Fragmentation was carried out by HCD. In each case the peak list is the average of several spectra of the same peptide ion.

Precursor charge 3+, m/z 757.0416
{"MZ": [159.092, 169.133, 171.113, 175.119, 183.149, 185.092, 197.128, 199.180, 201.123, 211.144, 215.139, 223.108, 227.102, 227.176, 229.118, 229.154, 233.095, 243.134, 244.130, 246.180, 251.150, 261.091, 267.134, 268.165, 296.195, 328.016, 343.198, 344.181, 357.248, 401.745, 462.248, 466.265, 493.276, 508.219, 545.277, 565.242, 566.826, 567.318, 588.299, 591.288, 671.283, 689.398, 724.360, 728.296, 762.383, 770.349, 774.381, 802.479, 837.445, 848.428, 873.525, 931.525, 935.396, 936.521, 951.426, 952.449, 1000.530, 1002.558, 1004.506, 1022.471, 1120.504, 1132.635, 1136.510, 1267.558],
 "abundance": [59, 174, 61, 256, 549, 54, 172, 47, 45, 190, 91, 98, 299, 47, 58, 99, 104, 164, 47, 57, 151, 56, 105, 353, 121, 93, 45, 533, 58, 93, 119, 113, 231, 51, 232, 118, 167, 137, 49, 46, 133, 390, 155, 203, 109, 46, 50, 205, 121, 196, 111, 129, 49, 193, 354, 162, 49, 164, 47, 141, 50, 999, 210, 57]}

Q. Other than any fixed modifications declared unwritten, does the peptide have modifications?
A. No, nothing to report.

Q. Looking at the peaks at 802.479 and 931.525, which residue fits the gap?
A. For a gap of 129.046, the match is glutamate (E), with residue mass 129.043.

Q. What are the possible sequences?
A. HLLEPVLEAMNACGSLEWTR
Assignment confidence: 99%

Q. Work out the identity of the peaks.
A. {"175.119": "y1", "462.248": "y3", "591.288": "y4", "848.428": "y7", "951.426": "y8", "1022.471": "y9", "1136.510": "y10", "1267.558": "y11", "251.150": "b2", "493.276": "b4", "689.398": "b6", "802.479": "b7", "401.745": "b7++", "931.525": "b8", "466.265": "b8++", "1002.558": "b9", "344.181": "y5-NH3++", "774.381": "y6-NH3", "159.092": "imm. W"}